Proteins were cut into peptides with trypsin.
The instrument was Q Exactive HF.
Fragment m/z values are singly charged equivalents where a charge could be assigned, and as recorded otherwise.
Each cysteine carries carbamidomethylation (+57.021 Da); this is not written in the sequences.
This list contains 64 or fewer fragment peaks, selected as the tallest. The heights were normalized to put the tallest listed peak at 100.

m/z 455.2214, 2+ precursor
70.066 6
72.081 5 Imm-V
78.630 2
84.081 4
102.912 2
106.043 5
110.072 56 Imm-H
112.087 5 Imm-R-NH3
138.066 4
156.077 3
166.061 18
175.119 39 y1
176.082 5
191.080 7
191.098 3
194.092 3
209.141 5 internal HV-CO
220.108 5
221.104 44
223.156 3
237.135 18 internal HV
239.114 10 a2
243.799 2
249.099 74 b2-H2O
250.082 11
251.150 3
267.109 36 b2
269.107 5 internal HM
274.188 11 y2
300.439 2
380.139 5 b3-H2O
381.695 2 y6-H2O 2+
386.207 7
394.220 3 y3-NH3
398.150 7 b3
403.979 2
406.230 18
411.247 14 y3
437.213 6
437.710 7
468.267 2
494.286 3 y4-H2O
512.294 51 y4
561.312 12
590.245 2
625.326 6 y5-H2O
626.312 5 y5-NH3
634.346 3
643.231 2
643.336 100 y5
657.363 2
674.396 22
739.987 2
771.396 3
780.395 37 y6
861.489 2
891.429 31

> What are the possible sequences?
#1 EHMTHVR, probability 0.99

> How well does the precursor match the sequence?
The mass error is -0.5 ppm, as the calculated m/z is 455.2216.

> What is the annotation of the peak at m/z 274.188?
That's y2 at m/z 274.188, in other words the last 2 residues (VR), charge 1+.